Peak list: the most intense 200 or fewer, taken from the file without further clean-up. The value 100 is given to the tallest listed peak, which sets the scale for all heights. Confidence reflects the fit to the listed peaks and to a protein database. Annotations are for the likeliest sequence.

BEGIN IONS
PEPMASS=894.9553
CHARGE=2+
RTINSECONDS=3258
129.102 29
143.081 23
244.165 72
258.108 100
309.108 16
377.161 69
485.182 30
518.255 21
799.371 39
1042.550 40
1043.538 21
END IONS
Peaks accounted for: 244.165 -> y2, 1042.550 -> y9, 143.081 -> b2, 258.108 -> b3, 518.255 -> b5, 129.102 -> y1-H2O
Possible peptides:
  AADFLQTPEEEKSVPK - 90%
PTMs: none | Theoretical neutral mass: 1787.8941 Da | Precursor error: +1.1 ppm | Backbone bonds with an ion: 5 of 15 | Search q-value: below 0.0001 | Protein match: LemA protein (lemA, A0A0H2UQI3) | Organism: Streptococcus pneumoniae | Order not fixed by the main ion series: F4-L5, Q6-T7, P8-V14, P15-K16

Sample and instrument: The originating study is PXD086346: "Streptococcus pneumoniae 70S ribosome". Taxon: Streptococcus pneumoniae TIGR4. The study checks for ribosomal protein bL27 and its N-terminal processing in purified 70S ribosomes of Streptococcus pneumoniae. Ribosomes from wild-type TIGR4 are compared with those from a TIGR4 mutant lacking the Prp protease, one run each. Proteolytic enzyme: trypsin. Mass spectrometer: Q Exactive HF.